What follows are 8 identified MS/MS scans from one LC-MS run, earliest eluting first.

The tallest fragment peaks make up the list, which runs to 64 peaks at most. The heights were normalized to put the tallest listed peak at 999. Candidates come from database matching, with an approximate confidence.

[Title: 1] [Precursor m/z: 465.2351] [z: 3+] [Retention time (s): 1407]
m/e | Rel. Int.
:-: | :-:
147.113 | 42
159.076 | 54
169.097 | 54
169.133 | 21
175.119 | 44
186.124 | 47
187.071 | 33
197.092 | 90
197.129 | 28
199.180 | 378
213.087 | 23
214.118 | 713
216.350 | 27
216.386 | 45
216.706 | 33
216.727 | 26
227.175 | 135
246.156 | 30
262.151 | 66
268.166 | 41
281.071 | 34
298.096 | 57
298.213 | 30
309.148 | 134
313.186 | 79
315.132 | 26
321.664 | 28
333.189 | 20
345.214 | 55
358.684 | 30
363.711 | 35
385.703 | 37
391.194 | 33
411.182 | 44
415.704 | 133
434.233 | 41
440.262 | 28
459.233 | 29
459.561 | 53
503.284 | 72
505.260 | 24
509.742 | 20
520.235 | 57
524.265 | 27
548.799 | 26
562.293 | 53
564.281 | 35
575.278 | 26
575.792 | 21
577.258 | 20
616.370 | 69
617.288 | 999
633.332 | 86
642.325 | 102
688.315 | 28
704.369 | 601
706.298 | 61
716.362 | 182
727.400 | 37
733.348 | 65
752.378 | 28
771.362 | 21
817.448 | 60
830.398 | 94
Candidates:
1. C[Carbamidomethyl]HLLVEHETQK, probability 90%
Mass error: +1.1 ppm
Organism: Bos taurus
Matched peaks:
| m/z | ion |
|---|---|
| 147.113 | y1 |
| 197.092 | b3-H2O^2+ |
| 298.096 | b2 |
| 321.664 | y5^2+ |
| 411.182 | b3 |
| 459.233 | prec-H2O^3+ |
| 459.561 | prec-NH3^3+ |
| 505.260 | y4 |
| 509.742 | b8^2+ |
| 524.265 | b4 |
| 548.799 | y9^2+ |
| 642.325 | y5 |
| 752.378 | b6 |
| 771.362 | y6 |
Likely interfering peptide: VNVPEESR [z=2] - y1 175.119, b2 214.118, y2 262.151, b3 313.186, y3 391.194, y4 520.235, y5 617.288, y6 716.362, y7 830.398

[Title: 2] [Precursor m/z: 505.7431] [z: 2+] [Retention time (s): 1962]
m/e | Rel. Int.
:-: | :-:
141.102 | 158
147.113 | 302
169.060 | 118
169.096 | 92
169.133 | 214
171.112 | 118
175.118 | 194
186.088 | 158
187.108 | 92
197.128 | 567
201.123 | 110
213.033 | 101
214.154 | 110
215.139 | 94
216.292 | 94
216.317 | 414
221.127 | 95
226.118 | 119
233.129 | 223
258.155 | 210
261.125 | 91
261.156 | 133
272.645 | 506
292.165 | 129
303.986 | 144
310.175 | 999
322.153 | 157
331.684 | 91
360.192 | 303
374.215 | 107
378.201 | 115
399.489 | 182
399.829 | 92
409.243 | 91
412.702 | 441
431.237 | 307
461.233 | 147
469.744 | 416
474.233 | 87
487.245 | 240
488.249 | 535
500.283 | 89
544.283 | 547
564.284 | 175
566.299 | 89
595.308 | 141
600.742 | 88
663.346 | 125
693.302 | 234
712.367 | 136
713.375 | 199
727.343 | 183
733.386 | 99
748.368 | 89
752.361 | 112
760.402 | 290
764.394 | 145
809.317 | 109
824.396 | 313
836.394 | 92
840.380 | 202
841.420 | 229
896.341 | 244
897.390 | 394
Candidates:
1. LGFSETDNK, probability 90%
Mass error: +0.0 ppm
Matched peaks:
| m/z | ion |
|---|---|
| 147.113 | y1 |
| 171.112 | b2 |
| 261.156 | y2 |
| 693.302 | y6 |
| 840.380 | y7 |
| 897.390 | y8 |

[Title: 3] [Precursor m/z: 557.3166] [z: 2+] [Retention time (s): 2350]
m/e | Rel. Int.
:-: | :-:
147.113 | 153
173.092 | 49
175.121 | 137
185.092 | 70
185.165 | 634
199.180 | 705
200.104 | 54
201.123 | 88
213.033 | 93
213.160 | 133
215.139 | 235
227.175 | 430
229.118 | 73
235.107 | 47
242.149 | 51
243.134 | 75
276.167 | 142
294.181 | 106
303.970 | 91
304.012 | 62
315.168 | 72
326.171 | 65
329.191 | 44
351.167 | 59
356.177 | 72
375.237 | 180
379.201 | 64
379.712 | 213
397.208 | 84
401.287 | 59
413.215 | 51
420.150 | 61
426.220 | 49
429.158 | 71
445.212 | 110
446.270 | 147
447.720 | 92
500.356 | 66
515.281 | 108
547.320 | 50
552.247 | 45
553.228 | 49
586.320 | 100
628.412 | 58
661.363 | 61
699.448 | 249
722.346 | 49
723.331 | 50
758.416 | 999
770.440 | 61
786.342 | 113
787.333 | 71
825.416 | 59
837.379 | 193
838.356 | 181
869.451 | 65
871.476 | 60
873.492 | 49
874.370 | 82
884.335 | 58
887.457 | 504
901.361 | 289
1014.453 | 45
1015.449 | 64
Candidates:
1. LIEPNTAVTR, probability 99%
Mass error: -0.3 ppm
Organism: Bos taurus
Matched peaks:
| m/z | ion |
|---|---|
| 173.092 | int. TA |
| 175.121 | y1 |
| 199.180 | a2 |
| 201.123 | int. VT |
| 215.139 | int. IE-CO |
| 227.175 | b2 |
| 243.134 | int. IE |
| 276.167 | y2 |
| 375.237 | y3 |
| 379.712 | y7^2+ |
| 446.270 | y4 |
| 547.320 | y5 |
| 661.363 | y6 |
| 758.416 | y7 |
| 869.451 | y8-H2O |
| 887.457 | y8 |
Likely interfering peptide: VLDSFSNGM[Oxidation]K [z=2] - y1 147.113, b2 213.160, y3 351.167, y5 552.247, y7 786.342, y9 1014.453

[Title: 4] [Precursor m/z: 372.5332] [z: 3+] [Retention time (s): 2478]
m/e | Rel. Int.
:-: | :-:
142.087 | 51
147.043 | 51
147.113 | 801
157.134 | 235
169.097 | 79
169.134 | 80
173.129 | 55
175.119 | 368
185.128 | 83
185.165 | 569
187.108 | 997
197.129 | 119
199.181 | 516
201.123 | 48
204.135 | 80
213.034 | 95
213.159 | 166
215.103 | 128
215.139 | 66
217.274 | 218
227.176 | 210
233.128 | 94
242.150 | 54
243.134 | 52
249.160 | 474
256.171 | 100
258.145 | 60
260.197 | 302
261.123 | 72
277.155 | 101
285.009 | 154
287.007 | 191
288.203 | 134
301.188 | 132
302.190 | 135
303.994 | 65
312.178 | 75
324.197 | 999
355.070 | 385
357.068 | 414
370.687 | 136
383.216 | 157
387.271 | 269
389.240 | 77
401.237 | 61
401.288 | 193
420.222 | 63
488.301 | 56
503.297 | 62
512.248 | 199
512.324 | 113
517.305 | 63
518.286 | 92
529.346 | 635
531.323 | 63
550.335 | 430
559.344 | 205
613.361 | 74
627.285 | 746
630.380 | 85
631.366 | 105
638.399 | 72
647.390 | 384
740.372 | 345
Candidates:
1. YLVIDEAHR, probability 99%
Mass error: +0.6 ppm
Matched peaks:
| m/z | ion |
|---|---|
| 175.119 | y1 |
| 249.160 | a2 |
| 277.155 | b2 |
| 312.178 | y2 |
| 370.687 | y6^2+ |
| 383.216 | y3 |
| 420.222 | y7^2+ |
| 627.285 | y5 |
| 740.372 | y6 |

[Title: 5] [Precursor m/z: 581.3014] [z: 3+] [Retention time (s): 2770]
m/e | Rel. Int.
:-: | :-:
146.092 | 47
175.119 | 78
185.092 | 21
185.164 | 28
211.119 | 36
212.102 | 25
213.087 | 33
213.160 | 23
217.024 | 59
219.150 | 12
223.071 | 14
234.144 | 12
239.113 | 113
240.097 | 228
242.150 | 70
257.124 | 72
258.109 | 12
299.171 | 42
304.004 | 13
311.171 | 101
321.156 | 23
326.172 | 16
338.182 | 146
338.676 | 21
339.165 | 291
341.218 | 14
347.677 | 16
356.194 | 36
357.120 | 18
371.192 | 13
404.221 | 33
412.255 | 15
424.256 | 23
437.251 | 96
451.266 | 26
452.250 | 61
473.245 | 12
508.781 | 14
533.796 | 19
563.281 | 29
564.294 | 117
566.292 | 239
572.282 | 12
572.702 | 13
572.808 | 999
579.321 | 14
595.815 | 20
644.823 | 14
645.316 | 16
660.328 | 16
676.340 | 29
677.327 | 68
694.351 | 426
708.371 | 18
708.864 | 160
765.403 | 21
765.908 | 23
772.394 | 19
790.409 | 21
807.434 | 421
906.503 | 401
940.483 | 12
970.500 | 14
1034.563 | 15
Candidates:
1. DPLPELHEELHREK, probability 90%
Mass error: +1.6 ppm
Matched peaks:
| m/z | ion |
|---|---|
| 185.092 | a2 |
| 213.087 | b2 |
| 326.172 | b3 |
| 595.815 | y9^2+ |
| 708.864 | y11^2+ |
| 765.403 | y12^2+ |
| 765.908 | y12^2+ isotope |
| 940.483 | y7 |

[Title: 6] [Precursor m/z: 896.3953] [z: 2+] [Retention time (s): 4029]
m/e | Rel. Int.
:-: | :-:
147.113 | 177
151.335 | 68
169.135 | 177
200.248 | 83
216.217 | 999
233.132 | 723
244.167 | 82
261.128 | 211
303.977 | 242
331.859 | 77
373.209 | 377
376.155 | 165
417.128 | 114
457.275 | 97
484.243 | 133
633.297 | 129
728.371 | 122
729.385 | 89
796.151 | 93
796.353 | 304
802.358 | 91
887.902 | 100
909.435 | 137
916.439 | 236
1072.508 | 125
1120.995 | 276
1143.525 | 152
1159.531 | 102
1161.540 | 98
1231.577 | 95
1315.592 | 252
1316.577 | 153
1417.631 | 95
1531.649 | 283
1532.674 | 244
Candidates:
1. M[Oxidation]IDTGDAYIYMEPEK, probability 99%
Mass error: +1.0 ppm
Organism: Bos taurus
Matched peaks:
| m/z | ion |
|---|---|
| 147.113 | y1 |
| 233.132 | a2 |
| 261.128 | b2 |
| 373.209 | y3 |
| 376.155 | b3 |
| 484.243 | y4-H2O |
| 633.297 | y5 |
| 796.353 | y6 |
| 909.435 | y7 |
| 1072.508 | y8 |
| 1143.525 | y9 |
| 1315.592 | y11 |
| 1531.649 | y13 |

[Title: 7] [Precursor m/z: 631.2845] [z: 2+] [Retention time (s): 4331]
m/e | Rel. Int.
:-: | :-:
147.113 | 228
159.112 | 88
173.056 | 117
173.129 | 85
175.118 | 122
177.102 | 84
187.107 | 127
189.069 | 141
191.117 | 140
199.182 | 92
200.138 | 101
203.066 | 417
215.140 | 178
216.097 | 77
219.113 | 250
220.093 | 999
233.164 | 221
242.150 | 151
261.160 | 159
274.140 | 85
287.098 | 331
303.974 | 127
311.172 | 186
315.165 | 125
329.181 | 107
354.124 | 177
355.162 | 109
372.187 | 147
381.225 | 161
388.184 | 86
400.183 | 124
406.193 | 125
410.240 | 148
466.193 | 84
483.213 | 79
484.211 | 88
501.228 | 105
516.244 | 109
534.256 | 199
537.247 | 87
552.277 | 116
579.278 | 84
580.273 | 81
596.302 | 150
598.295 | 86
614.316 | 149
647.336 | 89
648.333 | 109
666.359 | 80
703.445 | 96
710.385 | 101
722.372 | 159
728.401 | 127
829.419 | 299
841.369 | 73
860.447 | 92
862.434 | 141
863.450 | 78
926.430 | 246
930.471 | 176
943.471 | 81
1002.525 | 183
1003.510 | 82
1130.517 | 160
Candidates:
1. MGFGM[Oxidation]AEFLDK, probability 90%
Mass error: +2.0 ppm
Organism: Bos taurus
Matched peaks:
| m/z | ion |
|---|---|
| 147.113 | y1 |
| 189.069 | b2 |
| 537.247 | y9^2+ |
| 722.372 | y6 |
| 862.434 | y8-CH4SO |
| 926.430 | y8 |
| 1130.517 | y10 |

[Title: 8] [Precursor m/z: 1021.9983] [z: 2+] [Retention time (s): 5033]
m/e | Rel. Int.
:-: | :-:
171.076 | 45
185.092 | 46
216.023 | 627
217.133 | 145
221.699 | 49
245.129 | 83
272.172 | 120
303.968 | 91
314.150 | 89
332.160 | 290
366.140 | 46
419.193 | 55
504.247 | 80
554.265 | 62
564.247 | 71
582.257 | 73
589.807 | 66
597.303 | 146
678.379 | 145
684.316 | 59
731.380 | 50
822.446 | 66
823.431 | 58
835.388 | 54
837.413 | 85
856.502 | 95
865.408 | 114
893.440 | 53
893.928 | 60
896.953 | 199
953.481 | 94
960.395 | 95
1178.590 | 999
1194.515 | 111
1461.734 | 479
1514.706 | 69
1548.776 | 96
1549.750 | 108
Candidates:
1. YSPFSPSVPQMGSPSALYK, probability 90%
Mass error: +0.1 ppm
Organism: Bos taurus
Matched peaks:
| m/z | ion |
|---|---|
| 185.092 | int. SP |
| 217.133 | int. PF-CO |
| 245.129 | int. PF |
| 314.150 | int. SPF-H2O |
| 332.160 | int. SPF |
| 419.193 | int. SPFS |
| 554.265 | a5 |
| 564.247 | b5-H2O |
| 582.257 | b5 |
| 589.807 | y11^2+ |
| 678.379 | y6 |
| 731.380 | y14^2+ |
| 822.446 | y8 |
| 837.413 | a8 |
| 865.408 | b8 |
| 896.953 | y17^2+ |
| 953.481 | y9 |
| 1178.590 | y11 |
| 1461.734 | y14 |
| 1548.776 | y15 |

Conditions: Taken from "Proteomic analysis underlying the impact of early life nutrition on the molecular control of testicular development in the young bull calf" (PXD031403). The biological source of the sample is Bos taurus. Experimental condition: material: testes parenchyma. Digestion: trypsin. Measured on Q Exactive (HCD).